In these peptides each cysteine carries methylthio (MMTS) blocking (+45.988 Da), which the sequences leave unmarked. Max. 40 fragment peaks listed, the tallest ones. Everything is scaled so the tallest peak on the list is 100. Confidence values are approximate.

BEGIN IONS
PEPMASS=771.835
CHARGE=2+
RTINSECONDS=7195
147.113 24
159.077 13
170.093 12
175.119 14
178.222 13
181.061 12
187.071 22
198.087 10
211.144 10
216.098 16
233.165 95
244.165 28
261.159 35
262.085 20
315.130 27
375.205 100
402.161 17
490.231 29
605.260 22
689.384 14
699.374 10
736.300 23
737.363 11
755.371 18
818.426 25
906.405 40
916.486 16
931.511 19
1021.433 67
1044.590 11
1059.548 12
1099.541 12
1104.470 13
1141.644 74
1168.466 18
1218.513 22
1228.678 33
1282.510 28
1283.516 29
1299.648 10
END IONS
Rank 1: FINM[Oxidation]N[Deamidated]GLMDDPMK
Posterior probability: 99%
Elemental formula: C65H103N15O22S3 | Monoisotopic mass: 1541.6564 Da | Explained intensity: 55% | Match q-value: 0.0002 | Species: Mus musculus | Neutral mass: 1541.655 Da | Residues whose order the peaks leave open: F1-I2, G6-L7, P11-M12
Labelled peaks: 147.11 [y1], 233.17 [a2], 261.16 [b2], 262.09 [int(NM[Oxidation])], 375.21 [b3], 490.23 [y4], 605.26 [y5], 736.30 [y6], 906.41 [y8], 1021.43 [y9], 1104.47 [y10-CH4SO], 1168.47 [b10], 1218.51 [y11-CH4SO], 1282.51 [y11], 1283.52 [y11 13C]

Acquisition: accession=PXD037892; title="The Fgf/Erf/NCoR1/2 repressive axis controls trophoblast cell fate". Sample from Mus musculus. Enzyme used for proteolysis: trypsin. Fragmented using HCD.